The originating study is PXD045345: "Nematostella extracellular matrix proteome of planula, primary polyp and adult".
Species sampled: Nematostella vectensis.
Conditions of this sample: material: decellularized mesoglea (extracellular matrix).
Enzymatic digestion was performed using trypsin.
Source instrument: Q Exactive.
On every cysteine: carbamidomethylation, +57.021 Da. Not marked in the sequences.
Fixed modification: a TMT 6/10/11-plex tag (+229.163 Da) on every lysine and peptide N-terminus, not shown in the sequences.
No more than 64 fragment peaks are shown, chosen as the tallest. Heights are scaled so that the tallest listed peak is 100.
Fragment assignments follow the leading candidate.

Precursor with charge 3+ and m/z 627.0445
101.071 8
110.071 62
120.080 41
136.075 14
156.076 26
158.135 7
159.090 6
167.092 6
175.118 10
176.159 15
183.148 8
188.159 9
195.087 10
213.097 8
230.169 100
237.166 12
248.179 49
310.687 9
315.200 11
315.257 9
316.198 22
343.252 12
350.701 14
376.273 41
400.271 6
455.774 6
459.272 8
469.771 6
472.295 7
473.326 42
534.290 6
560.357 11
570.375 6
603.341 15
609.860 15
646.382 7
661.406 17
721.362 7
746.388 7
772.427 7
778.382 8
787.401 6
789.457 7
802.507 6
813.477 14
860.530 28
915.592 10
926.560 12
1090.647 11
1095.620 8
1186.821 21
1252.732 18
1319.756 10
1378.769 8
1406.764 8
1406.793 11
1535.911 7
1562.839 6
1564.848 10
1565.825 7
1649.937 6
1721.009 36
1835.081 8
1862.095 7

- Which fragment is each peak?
  376.273 (y1+), 473.326 (y2+), 237.166 (y2++), 560.357 (y3+), 661.406 (y4+), 789.457 (y5+), 310.687 (b3++), 472.295 (b6++), 1090.647 (b7+), 609.860 (b8++), 1319.756 (b9+), 1406.793 (b10+), 772.427 (y5-NH3+), 603.341 (b3-NH3+), 350.701 (b4-NH3++), 813.477 (b5-NH3+), 926.560 (b6-NH3+), 101.071 (Q immonium), 120.080 (F immonium), 230.169 (cleaved tag)

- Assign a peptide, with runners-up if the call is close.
  SFRPLLFQTSPK
Certainty: 99%

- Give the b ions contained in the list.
  b3, b6, b7, b8, b9 and b10.

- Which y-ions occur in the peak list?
  y1, y2, y3, y4 and y5.